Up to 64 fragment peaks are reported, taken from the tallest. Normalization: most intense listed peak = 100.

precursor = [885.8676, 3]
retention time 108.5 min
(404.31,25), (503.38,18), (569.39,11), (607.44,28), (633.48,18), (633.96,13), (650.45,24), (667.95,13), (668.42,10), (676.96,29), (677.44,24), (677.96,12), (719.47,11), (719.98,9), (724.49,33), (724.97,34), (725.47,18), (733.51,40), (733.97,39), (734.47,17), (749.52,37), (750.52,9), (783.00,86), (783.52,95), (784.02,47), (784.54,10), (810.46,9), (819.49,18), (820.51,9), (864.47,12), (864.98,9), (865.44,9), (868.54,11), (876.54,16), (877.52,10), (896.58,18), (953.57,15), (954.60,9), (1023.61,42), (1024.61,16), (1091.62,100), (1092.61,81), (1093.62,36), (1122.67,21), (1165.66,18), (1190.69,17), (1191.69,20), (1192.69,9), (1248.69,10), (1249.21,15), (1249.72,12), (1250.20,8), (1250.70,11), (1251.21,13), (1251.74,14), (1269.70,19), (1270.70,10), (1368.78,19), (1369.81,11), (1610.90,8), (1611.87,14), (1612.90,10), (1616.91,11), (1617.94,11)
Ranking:
1) [TMTpro]-K[TMTpro]ISSIQSIVPALEIANAHR [0.90]
PTMs: a TMTpro tag on the N-terminus and a TMTpro tag on K1 | Formula: C106[13C]14H205N29[15N]4O33 | Error: +3.1 ppm | Explained intensity: 28% | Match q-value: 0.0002 | Protein match: 60 kDa heat shock protein, mitochondrial (HSPD1, P10809) | Protein positions: 250-268 | Taxon: Homo sapiens | Measured neutral mass: 2654.581 Da | Order not fixed by the main ion series: K1-I5, P10-L12, E13-R19
Assignments:
| m/z | ion |
|---|---|
| 810.46 | y7 |
| 1091.62 | y10 |
| 1190.69 | y11 |
| 569.39 | b5^2 |
| 633.48 | b6^2 |
| 676.96 | b7^2 |
| 733.51 | b8^2 |
| 783.00 | b9^2 |
| 1248.69 | b6-17 |
| 1092.61 | y10 isotope |

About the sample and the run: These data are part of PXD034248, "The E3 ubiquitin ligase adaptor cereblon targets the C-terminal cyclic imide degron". Taxonomy: Homo sapiens. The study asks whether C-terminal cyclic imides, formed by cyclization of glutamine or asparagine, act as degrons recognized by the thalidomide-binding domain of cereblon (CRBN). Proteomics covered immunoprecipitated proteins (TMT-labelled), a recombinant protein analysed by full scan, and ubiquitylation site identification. The protein sample was treated with trypsin for digestion. Fragmentation: CID. Low-resolution MS/MS; allow 0.5 m/z on fragment masses.